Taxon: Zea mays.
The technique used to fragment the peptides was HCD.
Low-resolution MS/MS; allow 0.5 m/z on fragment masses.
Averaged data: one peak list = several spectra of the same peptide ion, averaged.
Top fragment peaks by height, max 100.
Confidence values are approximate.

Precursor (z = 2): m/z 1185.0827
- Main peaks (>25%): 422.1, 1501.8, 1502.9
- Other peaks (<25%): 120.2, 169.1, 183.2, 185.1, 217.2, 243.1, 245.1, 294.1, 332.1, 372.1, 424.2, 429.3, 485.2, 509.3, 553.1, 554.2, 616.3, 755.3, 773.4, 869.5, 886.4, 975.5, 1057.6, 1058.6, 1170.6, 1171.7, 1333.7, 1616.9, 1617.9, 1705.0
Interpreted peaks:
b3	422.1
y14	1501.8
y14 isotope	1502.9
y11	1170.6
y10	1057.6
y6	616.3
y12	1333.7
y15	1616.9
y11 isotope	1171.7
y5-H2O	485.2
y10 isotope	1058.6
y15 isotope	1617.9
Candidate: YEEIMSDPAYLDNVLLEGAVK
Match probability: 90%
Mods: none | Formula: C106H165N23O36S | Monoisotopic mass: 2368.1508 Da | Order taken from the database: Y1-E3, I4-S6, P8-A9, D12-L15, L16-K21